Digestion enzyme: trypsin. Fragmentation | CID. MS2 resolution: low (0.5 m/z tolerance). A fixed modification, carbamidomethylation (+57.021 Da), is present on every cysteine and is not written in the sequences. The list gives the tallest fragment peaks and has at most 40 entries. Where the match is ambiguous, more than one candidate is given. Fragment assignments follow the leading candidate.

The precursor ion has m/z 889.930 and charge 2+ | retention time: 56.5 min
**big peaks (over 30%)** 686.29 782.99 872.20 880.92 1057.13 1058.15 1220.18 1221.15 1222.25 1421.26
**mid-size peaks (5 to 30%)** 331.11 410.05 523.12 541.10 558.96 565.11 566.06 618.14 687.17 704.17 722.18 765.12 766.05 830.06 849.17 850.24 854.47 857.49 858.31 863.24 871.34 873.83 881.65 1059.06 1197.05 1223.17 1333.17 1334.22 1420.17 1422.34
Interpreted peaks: y3 at 331.11 | b6-H2O at 541.10 | b6 at 558.96 | y6 at 618.14 | b7-H2O at 704.17 | b7 at 722.18 | y7 at 765.12 | precursor-H2O 2+ at 880.92 | y9 at 1057.13 | y10 at 1220.18 | y10 isotope at 1221.15 | y11 at 1333.17
Proposed peptide: STGISLYYEM(+15.99)TDAALK
How sure: fairly high
Lower-ranked matches: n/a
Calculated monoisotopic mass: 1777.8444 Da
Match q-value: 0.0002
Residues the ladder does not order: S1-S5, Y8-E9, T11-A13, A14-K16